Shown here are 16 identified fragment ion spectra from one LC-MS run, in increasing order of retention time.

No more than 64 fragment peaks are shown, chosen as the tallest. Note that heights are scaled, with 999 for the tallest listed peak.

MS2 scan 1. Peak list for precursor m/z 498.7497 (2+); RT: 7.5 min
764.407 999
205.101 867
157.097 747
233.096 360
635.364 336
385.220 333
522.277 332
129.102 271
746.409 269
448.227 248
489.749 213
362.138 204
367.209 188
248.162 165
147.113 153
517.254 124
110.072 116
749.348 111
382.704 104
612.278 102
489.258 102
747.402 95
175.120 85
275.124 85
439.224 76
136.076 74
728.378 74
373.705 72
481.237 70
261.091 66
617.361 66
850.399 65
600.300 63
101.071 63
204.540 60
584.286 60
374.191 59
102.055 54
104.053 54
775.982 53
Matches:
* TMEIHHTK | very strong
Mods: none | Precursor error: -1.0 ppm | Cleavages seen: 7 of 7 | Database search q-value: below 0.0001 | Observed mass: 995.485 Da
Annotated peaks: 102.055 = imm. E, 104.053 = imm. M, 110.072 = imm. H, 129.102 = y1-H2O, 147.113 = y1, 205.101 = a2, 233.096 = b2, 248.162 = y2, 261.091 = internal-ME, 275.124 = internal-HH, 362.138 = b3, 367.209 = y3-H2O, 373.705 = y6-H2O²⁺, 374.191 = y6-NH3²⁺, 382.704 = y6²⁺, 385.220 = y3, 439.224 = y7-H2O²⁺, 448.227 = y7²⁺, 489.258 = internal-IHHT, 489.749 = parent-H2O²⁺, 517.254 = internal-EIHH, 522.277 = y4, 584.286 = a5, 612.278 = b5, 617.361 = y5-H2O, 635.364 = y5, 749.348 = b6, 764.407 = y6, 850.399 = b7

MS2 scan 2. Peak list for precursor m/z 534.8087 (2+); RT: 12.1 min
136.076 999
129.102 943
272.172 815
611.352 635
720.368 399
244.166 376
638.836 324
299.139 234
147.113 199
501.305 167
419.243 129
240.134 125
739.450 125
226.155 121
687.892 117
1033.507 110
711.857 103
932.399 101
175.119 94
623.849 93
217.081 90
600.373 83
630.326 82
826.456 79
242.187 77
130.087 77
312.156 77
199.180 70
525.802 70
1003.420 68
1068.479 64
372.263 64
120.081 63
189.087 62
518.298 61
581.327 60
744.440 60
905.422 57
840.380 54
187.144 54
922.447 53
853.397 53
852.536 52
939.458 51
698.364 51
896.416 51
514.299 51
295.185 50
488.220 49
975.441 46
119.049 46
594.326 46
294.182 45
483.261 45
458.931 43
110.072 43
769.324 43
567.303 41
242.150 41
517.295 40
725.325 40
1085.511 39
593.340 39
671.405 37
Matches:
* DTLKPPVGNK | very strong
Mods: none | Precursor error: +5.0 ppm | Cleavages seen: 5 of 9 | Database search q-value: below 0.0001 | Observed mass: 1067.603 Da
Annotated peaks: 129.102 = y1-H2O, 130.087 = y1-NH3, 147.113 = y1, 189.087 = a2, 217.081 = b2, 312.156 = b3-H2O, 514.299 = y5, 525.802 = parent-H2O²⁺, 594.326 = y6-NH3, 611.352 = y6, 739.450 = y7, 852.536 = y8
Another precursor seems to contribute: YYDRYGNAVEKPK [z=3] - 244.166 = y2, 372.263 = y3, 501.305 = y4, 600.373 = y5, 671.405 = y6

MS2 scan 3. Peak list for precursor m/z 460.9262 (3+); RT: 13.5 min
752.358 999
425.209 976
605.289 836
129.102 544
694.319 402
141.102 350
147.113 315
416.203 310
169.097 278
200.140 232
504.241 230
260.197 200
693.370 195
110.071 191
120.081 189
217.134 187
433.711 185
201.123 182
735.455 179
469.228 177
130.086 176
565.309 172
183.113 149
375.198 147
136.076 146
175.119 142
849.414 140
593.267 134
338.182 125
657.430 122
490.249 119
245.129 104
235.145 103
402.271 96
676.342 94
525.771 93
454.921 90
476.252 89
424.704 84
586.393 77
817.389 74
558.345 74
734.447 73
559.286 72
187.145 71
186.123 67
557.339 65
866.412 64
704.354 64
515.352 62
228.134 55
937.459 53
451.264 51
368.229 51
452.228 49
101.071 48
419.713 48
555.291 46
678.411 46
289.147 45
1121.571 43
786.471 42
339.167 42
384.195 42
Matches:
* HGNKGTEAAIAAIK | very strong
Mods: none | Precursor error: +3.4 ppm | Cleavages seen: 8 of 13 | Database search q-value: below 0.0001 | Observed mass: 1379.757 Da
Annotated peaks: 110.071 = imm. H, 129.102 = y1-H2O, 130.086 = y1-NH3, 147.113 = y1, 260.197 = y2, 289.147 = b6-H2O²⁺, 402.271 = y4, 424.704 = b9-H2O²⁺, 433.711 = b9²⁺, 454.921 = parent-H2O³⁺, 490.249 = b10²⁺, 515.352 = y5, 525.771 = b11²⁺, 586.393 = y6, 657.430 = y7, 786.471 = y8, 866.412 = b9, 1121.571 = b12

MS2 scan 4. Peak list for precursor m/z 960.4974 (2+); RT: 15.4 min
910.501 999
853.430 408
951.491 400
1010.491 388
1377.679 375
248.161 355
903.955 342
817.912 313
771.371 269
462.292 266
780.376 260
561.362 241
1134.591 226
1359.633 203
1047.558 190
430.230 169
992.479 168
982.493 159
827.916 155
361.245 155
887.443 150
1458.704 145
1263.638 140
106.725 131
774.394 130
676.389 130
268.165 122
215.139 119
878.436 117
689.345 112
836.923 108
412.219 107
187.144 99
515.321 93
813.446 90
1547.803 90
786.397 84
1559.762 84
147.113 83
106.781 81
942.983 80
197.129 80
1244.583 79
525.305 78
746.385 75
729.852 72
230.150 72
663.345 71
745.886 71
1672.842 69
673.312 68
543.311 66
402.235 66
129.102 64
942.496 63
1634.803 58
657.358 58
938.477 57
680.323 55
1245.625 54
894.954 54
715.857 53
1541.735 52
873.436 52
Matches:
* ITASGINESHPHDVTITK | very strong
Mods: none | Precursor error: +2.8 ppm | Cleavages seen: 17 of 17 | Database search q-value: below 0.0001 | Observed mass: 1918.980 Da
Annotated peaks: 129.102 = y1-H2O, 147.113 = y1, 187.144 = a2, 197.129 = b2-H2O, 215.139 = b2, 230.150 = y2-H2O, 248.161 = y2, 268.165 = b3-H2O, 361.245 = y3, 402.235 = a5, 412.219 = b5-H2O, 430.230 = b5, 462.292 = y4, 515.321 = a6, 525.305 = b6-H2O, 543.311 = b6, 561.362 = y5, 657.358 = b7, 663.345 = internal-PHDVTI, 676.389 = y6, 680.323 = b13²⁺, 689.345 = y12²⁺, 729.852 = b14²⁺, 745.886 = y13²⁺, 746.385 = y13²⁺+i, 771.371 = b15-H2O²⁺, 774.394 = y14²⁺, 780.376 = b15²⁺, 786.397 = b8, 813.446 = y7, 817.912 = y15²⁺, 827.916 = b16-H2O²⁺, 836.923 = b16²⁺, 853.430 = y16²⁺, 873.436 = b9, 878.436 = b17-H2O²⁺, 887.443 = b17²⁺, 894.954 = y17-H2O²⁺, 903.955 = y17²⁺, 910.501 = y8, 951.491 = parent-H2O²⁺, 982.493 = a10, 992.479 = b10-H2O, 1010.491 = b10, 1047.558 = y9, 1134.591 = y10, 1245.625 = y11-H2O, 1263.638 = y11, 1359.633 = b13, 1377.679 = y12, 1458.704 = b14, 1541.735 = b15-H2O, 1559.762 = b15, 1634.803 = y15, 1672.842 = b16

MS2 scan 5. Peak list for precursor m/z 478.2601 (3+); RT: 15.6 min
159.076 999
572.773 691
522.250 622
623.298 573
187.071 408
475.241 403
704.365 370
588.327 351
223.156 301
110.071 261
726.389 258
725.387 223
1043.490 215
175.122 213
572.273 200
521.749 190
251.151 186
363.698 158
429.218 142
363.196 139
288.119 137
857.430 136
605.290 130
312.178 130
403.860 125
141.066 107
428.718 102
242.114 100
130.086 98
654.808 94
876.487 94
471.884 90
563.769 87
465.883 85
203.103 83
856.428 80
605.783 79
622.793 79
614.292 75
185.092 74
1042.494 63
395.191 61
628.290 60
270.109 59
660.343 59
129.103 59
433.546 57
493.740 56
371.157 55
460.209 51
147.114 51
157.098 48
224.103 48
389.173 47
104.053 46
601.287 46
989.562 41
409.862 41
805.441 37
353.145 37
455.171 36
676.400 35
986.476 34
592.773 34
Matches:
* LDNTLAESNKLSK | strong
Mods: none | Precursor error: +1.1 ppm | Cleavages seen: 6 of 12 | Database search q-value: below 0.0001 | Observed mass: 1431.758 Da
Annotated peaks: 129.103 = y1-H2O, 130.086 = y1-NH3, 147.114 = y1, 660.343 = y12²⁺, 676.400 = y6, 805.441 = y7, 876.487 = y8, 989.562 = y9
Another precursor seems to contribute: DATTGEMHLYHR [z=3] - 187.071 = b2, 288.119 = b3, 312.178 = y2, 475.241 = y3, 588.327 = y4, 725.387 = y5, 856.428 = y6, 1042.494 = y8

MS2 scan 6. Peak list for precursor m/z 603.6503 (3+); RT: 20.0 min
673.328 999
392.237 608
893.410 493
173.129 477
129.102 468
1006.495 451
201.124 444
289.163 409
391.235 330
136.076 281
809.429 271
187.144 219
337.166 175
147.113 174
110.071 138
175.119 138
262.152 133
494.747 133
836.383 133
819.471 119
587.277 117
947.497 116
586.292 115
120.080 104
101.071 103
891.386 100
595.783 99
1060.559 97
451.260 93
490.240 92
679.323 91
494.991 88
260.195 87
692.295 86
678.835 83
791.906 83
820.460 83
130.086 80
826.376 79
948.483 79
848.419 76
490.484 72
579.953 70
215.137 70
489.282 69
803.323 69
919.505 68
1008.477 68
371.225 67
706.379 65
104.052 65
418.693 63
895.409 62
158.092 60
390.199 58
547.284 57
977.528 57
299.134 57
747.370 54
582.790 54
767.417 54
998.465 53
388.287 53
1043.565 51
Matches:
* LTHVPTGLVAQC[+71.0371]QDQK | strong
Observed mass: 1807.929 Da
Annotated peaks: 101.071 = imm. Q, 110.071 = imm. H, 129.102 = y1-H2O, 130.086 = y1-NH3, 147.113 = y1, 187.144 = a2, 215.137 = b2, 390.199 = y3, 451.260 = b4, 692.295 = y5, 706.379 = b7, 803.323 = y6-NH3, 819.471 = b8, 848.419 = y15²⁺, 891.386 = y7

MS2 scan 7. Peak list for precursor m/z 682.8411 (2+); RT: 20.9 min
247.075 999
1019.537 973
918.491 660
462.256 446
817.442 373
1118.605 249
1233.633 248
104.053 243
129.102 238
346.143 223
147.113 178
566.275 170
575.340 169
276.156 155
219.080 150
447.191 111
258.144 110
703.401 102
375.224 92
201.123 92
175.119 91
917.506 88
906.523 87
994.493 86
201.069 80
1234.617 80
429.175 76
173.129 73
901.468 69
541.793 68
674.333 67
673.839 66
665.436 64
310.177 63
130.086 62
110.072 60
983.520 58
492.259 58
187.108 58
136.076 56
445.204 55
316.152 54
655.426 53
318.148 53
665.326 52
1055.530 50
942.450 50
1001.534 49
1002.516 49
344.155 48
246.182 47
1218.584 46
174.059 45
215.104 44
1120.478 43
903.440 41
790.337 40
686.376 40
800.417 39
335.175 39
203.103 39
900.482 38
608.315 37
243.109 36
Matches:
* MDVTTNQISVEK | very strong
Mods: none | Precursor error: +1.7 ppm | Cleavages seen: 11 of 11 | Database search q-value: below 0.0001 | Observed mass: 1363.668 Da
Annotated peaks: 104.053 = imm. M, 129.102 = y1-H2O, 130.086 = y1-NH3, 147.113 = y1, 173.129 = internal-VT-CO, 187.108 = internal-SV, 201.123 = internal-VT, 203.103 = internal-TT, 215.104 = internal-DV, 219.080 = a2, 243.109 = internal-NQ, 247.075 = b2, 258.144 = y2-H2O, 276.156 = y2, 316.152 = internal-DVT, 318.148 = a3, 344.155 = internal-TNQ, 346.143 = b3, 375.224 = y3, 445.204 = internal-TTNQ, 447.191 = b4, 462.256 = y4, 575.340 = y5, 608.315 = y11-H2O²⁺, 673.839 = parent-H2O²⁺, 674.333 = parent-NH3²⁺, 686.376 = y6-NH3, 703.401 = y6, 790.337 = b7, 800.417 = y7-NH3, 817.442 = y7, 900.482 = y8-H2O, 901.468 = y8-NH3, 918.491 = y8, 1001.534 = y9-H2O, 1002.516 = y9-NH3, 1019.537 = y9, 1118.605 = y10, 1233.633 = y11

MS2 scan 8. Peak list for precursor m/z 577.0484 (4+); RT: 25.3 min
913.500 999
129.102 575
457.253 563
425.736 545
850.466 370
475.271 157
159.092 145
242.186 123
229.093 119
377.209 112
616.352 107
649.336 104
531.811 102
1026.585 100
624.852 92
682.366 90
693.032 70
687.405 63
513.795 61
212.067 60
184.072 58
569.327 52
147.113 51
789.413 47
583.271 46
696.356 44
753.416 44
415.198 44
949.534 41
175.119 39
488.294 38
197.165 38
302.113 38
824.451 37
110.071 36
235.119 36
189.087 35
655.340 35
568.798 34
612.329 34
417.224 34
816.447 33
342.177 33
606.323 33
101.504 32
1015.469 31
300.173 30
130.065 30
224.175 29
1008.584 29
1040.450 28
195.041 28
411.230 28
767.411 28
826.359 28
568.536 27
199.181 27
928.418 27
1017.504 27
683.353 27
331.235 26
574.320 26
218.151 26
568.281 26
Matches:
* NNLEEKDVDWLVPHQANKR | very strong
Mods: none | Precursor error: +1.5 ppm | Cleavages seen: 13 of 18 | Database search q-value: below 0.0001 | Observed mass: 2304.164 Da
Annotated peaks: 110.071 = imm. H, 159.092 = imm. W, 175.119 = y1, 212.067 = b2-NH3, 229.093 = b2, 342.177 = b3, 377.209 = y6²⁺, 415.198 = internal-DWL, 417.224 = y7-NH3²⁺, 425.736 = y7²⁺, 475.271 = y8²⁺, 488.294 = y4, 531.811 = y9²⁺, 612.329 = y15³⁺, 616.352 = y5, 624.852 = y10²⁺, 655.340 = y16³⁺, 682.366 = y11²⁺, 693.032 = y17³⁺, 753.416 = y6, 789.413 = y13²⁺, 826.359 = b7-NH3, 850.466 = y7, 949.534 = y8, 1040.450 = b9-NH3
Another precursor seems to contribute: KLPELQDIAK [z=2] - 147.113 = y1, 218.151 = y2, 242.186 = b2, 331.235 = y3, 574.320 = y5, 687.405 = y6, 816.447 = y7, 824.451 = b7, 913.500 = y8, 1026.585 = y9

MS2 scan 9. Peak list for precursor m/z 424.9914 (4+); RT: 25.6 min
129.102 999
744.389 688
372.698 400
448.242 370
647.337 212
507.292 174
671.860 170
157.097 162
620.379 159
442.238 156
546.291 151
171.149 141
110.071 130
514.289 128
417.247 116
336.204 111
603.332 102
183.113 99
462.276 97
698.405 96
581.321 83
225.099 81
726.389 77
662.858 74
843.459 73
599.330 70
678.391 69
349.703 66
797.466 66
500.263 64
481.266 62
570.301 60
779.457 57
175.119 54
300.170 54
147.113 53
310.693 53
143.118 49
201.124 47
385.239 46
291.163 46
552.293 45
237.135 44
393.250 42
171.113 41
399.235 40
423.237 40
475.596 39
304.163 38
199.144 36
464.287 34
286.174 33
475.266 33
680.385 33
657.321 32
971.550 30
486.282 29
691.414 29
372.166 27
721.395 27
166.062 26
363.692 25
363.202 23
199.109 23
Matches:
* GVVVHSFKVPTELER | very strong
Mods: none | Precursor error: +3.3 ppm | Cleavages seen: 12 of 14 | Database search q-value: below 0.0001 | Observed mass: 1695.936 Da
Annotated peaks: 110.071 = imm. H, 129.102 = a2, 157.097 = b2, 171.113 = internal-PT-CO, 171.149 = internal-VV-CO, 175.119 = y1, 199.109 = internal-PT, 199.144 = internal-VV, 225.099 = internal-HS, 237.135 = internal-VH, 304.163 = y2, 336.204 = internal-VVH, 363.202 = internal-SFK, 363.692 = y6-H2O²⁺, 372.166 = internal-HSF, 372.698 = y6²⁺, 399.235 = y3-H2O, 417.247 = y3, 423.237 = internal-VVHS, 448.242 = y11³⁺, 481.266 = y12³⁺, 486.282 = y8²⁺, 500.263 = internal-HSFK, 514.289 = y13³⁺, 546.291 = y4, 603.332 = y10²⁺, 647.337 = y5, 662.858 = y11-H2O²⁺, 671.860 = y11²⁺, 698.405 = a7, 721.395 = y12²⁺, 726.389 = b7, 744.389 = y6, 843.459 = y7, 971.550 = y8

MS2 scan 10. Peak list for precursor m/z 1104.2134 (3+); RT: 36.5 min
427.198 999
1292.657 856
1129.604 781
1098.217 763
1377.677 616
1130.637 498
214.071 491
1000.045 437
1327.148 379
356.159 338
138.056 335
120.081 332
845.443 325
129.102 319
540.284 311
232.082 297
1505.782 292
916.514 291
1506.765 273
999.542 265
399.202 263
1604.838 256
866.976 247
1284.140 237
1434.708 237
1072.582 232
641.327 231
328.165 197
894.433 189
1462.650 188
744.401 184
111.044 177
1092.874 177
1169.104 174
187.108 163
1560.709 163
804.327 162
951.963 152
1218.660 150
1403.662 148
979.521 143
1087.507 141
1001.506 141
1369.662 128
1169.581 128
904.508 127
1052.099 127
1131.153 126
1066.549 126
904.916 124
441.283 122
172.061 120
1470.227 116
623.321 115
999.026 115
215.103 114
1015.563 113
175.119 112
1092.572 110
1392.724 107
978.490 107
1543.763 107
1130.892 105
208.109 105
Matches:
* QPFALTSNDENFDVKVNVYGGGITGQAEAIR | strong
Mods: none | Precursor error: -2.5 ppm | Cleavages seen: 14 of 30 | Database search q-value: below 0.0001 | Observed mass: 3309.618 Da
Annotated peaks: 120.081 = imm. F, 175.119 = y1, 187.108 = internal-DV-CO, 208.109 = b2-H2O, 215.103 = internal-DV, 356.159 = b3-NH3, 427.198 = b4-NH3, 441.283 = internal-VKVN, 540.284 = b5-NH3, 641.327 = b6-NH3, 744.401 = y7, 845.443 = y8, 866.976 = y17²⁺, 894.433 = b16-H2O²⁺, 916.514 = y18²⁺, 951.963 = b17-NH3²⁺, 1001.506 = b18-NH3²⁺, 1015.563 = y10, 1072.582 = y11, 1098.217 = parent-H2O³⁺, 1129.604 = y12, 1169.104 = y22²⁺, 1284.140 = b24²⁺, 1292.657 = y13, 1327.148 = y25²⁺, 1377.677 = y26²⁺, 1403.662 = b27-NH3²⁺, 1462.650 = b13-NH3, 1505.782 = y15, 1560.709 = b14-H2O, 1604.838 = y16

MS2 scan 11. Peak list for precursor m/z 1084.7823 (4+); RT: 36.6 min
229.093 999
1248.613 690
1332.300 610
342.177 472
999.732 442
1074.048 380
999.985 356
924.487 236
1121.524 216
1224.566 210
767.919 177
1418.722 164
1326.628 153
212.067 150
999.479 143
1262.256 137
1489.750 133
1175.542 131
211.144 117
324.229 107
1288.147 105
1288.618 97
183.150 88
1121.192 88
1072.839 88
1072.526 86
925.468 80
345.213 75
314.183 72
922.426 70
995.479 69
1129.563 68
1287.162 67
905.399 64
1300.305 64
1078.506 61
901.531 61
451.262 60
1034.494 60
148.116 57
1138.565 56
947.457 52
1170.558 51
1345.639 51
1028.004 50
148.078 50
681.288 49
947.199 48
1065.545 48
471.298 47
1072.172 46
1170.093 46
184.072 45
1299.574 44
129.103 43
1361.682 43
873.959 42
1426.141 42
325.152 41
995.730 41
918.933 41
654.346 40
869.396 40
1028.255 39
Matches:
* NNIPIIFYFNGTHDDYHQPSDTPDKINYDLLENRTR | strong
Mods: none | Precursor error: +8.8 ppm | Cleavages seen: 14 of 35 | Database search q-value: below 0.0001 | Observed mass: 4335.100 Da
Annotated peaks: 183.150 = internal-IP-CO, 211.144 = internal-IP, 212.067 = b2-NH3, 229.093 = b2, 314.183 = a3, 324.229 = internal-IPI, 325.152 = b3-NH3, 342.177 = b3, 451.262 = y7²⁺, 471.298 = internal-PIIF, 767.919 = y12²⁺, 873.959 = y14²⁺, 901.531 = y7, 924.487 = y15²⁺, 999.479 = y33⁴⁺, 999.732 = y33⁴⁺+i, 999.985 = y33⁴⁺+2i, 1065.545 = y18-NH3²⁺, 1072.172 = y27³⁺, 1074.048 = y18²⁺, 1121.192 = y28³⁺, 1121.524 = y28³⁺+i, 1129.563 = y19-NH3²⁺, 1175.542 = y29³⁺, 1224.566 = y30³⁺, 1262.256 = y31³⁺, 1288.147 = y21²⁺, 1332.300 = y33³⁺, 1345.639 = y22²⁺
Another precursor seems to contribute: STTNNYAGIPDEFAQLETAK [z=2] - 681.288 = b6, 922.426 = b9, 1248.613 = y11, 1418.722 = y13, 1489.750 = y14

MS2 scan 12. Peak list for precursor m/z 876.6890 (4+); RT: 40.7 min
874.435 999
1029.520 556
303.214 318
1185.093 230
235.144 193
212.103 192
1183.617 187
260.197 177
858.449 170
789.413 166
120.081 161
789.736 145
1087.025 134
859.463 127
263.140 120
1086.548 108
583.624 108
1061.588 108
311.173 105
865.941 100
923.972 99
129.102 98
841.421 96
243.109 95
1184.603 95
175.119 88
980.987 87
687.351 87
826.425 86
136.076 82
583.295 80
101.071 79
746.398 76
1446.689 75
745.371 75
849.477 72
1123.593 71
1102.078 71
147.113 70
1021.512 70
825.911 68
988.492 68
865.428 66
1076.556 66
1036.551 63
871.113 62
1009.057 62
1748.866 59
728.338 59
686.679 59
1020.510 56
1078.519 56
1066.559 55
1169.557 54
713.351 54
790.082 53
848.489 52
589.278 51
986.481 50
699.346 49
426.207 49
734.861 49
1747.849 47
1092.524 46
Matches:
* LANQGFNIFAQQNPNVPGGFEHSGMFALVDKR | strong
Mods: none | Precursor error: +1.8 ppm | Cleavages seen: 14 of 31 | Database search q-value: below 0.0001 | Observed mass: 3502.727 Da
Annotated peaks: 101.071 = imm. Q, 120.081 = imm. F, 175.119 = y1, 212.103 = internal-NP, 243.109 = internal-NQ, 303.214 = y2, 311.173 = internal-PNV, 583.295 = y16³⁺, 583.624 = y16³⁺+i, 686.679 = y19³⁺, 728.338 = b7-NH3, 745.371 = b7, 825.911 = y15²⁺, 841.421 = b8-NH3, 848.489 = y7, 858.449 = b8, 865.428 = y16-H2O²⁺, 874.435 = y16²⁺, 923.972 = y17²⁺, 980.987 = y18²⁺, 988.492 = b9-NH3, 1020.510 = y19-H2O²⁺, 1029.520 = y19²⁺, 1036.551 = y9, 1076.556 = b10, 1086.548 = y20²⁺, 1123.593 = y10, 1446.689 = b13, 1747.849 = y16, 1748.866 = y16+i

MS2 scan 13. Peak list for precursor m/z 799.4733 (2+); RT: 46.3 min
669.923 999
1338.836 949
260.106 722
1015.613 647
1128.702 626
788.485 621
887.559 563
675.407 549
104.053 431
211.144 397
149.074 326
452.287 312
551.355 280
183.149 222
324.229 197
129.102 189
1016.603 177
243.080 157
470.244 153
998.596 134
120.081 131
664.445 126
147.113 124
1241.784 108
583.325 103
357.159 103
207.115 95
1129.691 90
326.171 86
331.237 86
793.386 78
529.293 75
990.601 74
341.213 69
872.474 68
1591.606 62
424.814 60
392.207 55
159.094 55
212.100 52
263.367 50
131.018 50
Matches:
* MQPLLQVIGSSIAIK | very strong
Mods: none | Precursor error: +3.0 ppm | Cleavages seen: 9 of 14 | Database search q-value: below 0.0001 | Observed mass: 1596.932 Da
Annotated peaks: 104.053 = imm. M, 129.102 = y1-H2O, 147.113 = y1, 183.149 = internal-PL-CO, 211.144 = internal-PL, 243.080 = b2-NH3, 260.106 = b2, 324.229 = internal-PLL, 331.237 = y3, 357.159 = b3, 452.287 = internal-QPLL, 470.244 = b4, 551.355 = internal-PLLQV, 583.325 = b5, 669.923 = y13²⁺, 675.407 = y7, 788.485 = y8, 887.559 = y9, 998.596 = y10-NH3, 1015.613 = y10, 1128.702 = y11, 1241.784 = y12, 1338.836 = y13

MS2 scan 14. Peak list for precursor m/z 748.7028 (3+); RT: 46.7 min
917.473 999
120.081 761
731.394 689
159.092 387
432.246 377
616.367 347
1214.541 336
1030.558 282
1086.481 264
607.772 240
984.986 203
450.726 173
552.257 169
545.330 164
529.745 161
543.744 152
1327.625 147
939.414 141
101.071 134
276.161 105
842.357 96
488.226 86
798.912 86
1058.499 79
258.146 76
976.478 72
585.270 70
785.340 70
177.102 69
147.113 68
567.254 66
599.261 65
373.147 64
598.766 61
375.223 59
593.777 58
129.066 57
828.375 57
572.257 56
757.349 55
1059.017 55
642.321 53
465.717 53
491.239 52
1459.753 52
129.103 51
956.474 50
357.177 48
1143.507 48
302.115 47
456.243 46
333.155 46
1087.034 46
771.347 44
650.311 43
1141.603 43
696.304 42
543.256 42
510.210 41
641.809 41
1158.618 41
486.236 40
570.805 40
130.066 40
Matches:
* AGFGWEHGPFQIWDAIGVEK | very strong
Mods: none | Precursor error: +2.9 ppm | Cleavages seen: 16 of 19 | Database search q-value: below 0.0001 | Observed mass: 2243.087 Da
Annotated peaks: 101.071 = a2, 120.081 = imm. F, 129.066 = b2, 129.103 = y1-H2O, 130.066 = y2-NH3²⁺, 147.113 = y1, 159.092 = imm. W, 258.146 = y2-H2O, 302.115 = internal-WD, 333.155 = b4, 357.177 = internal-DAIG, 375.223 = y3, 432.246 = y4, 450.726 = y8-NH3²⁺, 486.236 = internal-IWDA, 510.210 = internal-GWEH, 543.256 = internal-QIWD, 543.744 = b10²⁺, 545.330 = y5, 570.805 = y10-H2O²⁺, 598.766 = b11-H2O²⁺, 599.261 = b11-NH3²⁺, 607.772 = b11²⁺, 616.367 = y6, 731.394 = y7, 757.349 = b13²⁺, 785.340 = b7, 798.912 = y14²⁺, 842.357 = b8, 917.473 = y8, 939.414 = b9, 956.474 = y16²⁺, 1030.558 = y9, 1086.481 = b10, 1087.034 = y19²⁺, 1158.618 = y10, 1214.541 = b11, 1327.625 = b12, 1459.753 = y13

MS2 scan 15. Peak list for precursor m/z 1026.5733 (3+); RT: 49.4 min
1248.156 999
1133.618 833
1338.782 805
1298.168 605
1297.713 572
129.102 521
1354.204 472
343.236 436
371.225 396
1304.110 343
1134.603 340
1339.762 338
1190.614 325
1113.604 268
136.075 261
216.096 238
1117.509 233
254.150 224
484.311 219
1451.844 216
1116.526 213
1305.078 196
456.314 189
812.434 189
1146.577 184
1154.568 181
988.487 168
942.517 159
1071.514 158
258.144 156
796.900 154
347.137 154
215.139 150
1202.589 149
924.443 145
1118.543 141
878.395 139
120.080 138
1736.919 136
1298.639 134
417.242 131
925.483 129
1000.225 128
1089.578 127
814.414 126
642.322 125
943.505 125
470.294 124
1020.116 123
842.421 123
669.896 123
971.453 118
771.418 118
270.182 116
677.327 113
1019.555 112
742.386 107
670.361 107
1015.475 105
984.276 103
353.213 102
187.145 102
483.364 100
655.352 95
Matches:
* LTGVLVDNPMAMVDAVLPKPSVATQAQALK | strong
Mods: none | Precursor error: +10.3 ppm | Cleavages seen: 9 of 29 | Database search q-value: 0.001 | Observed mass: 3076.698 Da
Annotated peaks: 129.102 = y1-H2O, 187.145 = a2, 215.139 = b2, 254.150 = b3-H2O, 258.144 = internal-TGV, 270.182 = internal-GVL, 353.213 = b4-H2O, 371.225 = b4, 456.314 = a5, 484.311 = b5, 669.896 = y13²⁺, 1019.555 = y20²⁺, 1113.604 = y11, 1133.618 = y22²⁺, 1248.156 = y24²⁺, 1297.713 = y25²⁺, 1338.782 = y13, 1354.204 = y26²⁺, 1451.844 = y14

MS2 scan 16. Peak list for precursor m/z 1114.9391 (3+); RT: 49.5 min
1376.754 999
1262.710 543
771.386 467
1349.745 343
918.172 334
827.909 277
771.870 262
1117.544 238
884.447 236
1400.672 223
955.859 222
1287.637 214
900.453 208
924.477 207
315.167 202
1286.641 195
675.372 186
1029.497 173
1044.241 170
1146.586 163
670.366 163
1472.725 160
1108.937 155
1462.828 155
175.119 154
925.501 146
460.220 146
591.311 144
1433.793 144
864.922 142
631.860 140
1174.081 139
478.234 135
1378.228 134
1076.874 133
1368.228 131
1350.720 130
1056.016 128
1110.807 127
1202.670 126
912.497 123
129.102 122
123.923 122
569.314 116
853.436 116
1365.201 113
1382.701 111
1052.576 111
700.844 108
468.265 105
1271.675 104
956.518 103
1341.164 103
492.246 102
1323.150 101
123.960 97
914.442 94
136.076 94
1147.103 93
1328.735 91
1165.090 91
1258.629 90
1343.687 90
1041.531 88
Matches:
* VNTYLPNHDTSGLEILILSPLKATEYTLAR | strong
Mods: none | Precursor error: +2.5 ppm | Cleavages seen: 13 of 29 | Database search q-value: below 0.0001 | Observed mass: 3341.795 Da
Annotated peaks: 136.076 = imm. Y, 175.119 = y1, 315.167 = b3, 460.220 = b4-H2O, 478.234 = b4, 492.246 = internal-NTYL, 591.311 = b5, 631.860 = y11²⁺, 675.372 = y12²⁺, 827.909 = b15²⁺, 853.436 = y7, 884.447 = b16²⁺, 924.477 = y8, 1052.576 = y9, 1108.937 = parent-H2O³⁺, 1202.670 = y22²⁺, 1262.710 = y11, 1349.745 = y12, 1368.228 = y25-NH3²⁺, 1376.754 = y25²⁺, 1462.828 = y13

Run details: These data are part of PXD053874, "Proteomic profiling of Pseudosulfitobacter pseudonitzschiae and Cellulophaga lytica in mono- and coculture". Organisms in this study: Cellulophaga lytica and Pseudosulfitobacter pseudonitzschiae. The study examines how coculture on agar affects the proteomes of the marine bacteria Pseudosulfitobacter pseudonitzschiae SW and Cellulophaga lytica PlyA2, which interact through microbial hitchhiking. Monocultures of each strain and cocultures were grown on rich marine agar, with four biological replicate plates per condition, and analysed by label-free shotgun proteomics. Recorded for this sample: material: cells from agar colonies; medium: RMAR agar (1.2% agar). enzyme=trypsin. Run on Orbitrap Exploris 480, fragmented with HCD.